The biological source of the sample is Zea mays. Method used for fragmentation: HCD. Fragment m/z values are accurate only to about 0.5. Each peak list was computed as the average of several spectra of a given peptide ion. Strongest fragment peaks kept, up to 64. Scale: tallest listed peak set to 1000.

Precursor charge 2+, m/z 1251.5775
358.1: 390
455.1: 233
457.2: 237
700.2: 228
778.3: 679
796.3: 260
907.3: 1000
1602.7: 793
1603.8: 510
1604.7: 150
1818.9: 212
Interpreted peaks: 778.3 is y7, 907.3 is y8, 1602.7 is y15, 1818.9 is y17, 358.1 is y3-17, 796.3 is b7-17, 1603.8 is y15 isotope
Candidates:
1) INENNVESPEDAAVIENDSSVEK (60%)